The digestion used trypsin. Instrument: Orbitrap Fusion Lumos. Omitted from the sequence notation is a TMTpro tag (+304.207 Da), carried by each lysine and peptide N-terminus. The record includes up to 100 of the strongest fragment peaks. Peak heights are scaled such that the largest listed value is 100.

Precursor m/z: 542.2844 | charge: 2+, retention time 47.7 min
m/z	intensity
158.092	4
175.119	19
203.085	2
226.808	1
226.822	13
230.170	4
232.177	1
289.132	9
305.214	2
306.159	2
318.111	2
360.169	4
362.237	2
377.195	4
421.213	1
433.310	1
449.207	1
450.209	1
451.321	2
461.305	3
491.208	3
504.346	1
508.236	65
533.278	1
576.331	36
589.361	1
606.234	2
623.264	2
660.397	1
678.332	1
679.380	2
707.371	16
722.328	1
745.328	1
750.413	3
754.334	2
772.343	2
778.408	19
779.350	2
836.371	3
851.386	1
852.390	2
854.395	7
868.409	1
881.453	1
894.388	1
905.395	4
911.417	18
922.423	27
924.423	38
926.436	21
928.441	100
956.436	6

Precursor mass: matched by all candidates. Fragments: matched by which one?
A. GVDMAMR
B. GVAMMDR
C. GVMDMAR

Choice A (GVDMAMR). Matched b and y ion counts: 11 for A, 5 for B and 7 for C.

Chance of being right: 0.99
Peak annotations: y1-NH3+ at 158.09, y1+ at 175.12, internal-MA at 203.09, y2-NH3+ at 289.13, whole tag at 305.21, y2+ at 306.16, internal-DMA at 318.11, y3-NH3+ at 360.17, b1+ at 362.24, y3+ at 377.20, a2+ at 433.31, b2+ at 461.31, y4-NH3+ at 491.21, y4+ at 508.24, prec-H2O++ at 533.28, b3+ at 576.33, y5-NH3+ at 606.23, y5+ at 623.26, a4+ at 679.38, b4+ at 707.37, y6+ at 722.33, a5+ at 750.41, b5+ at 778.41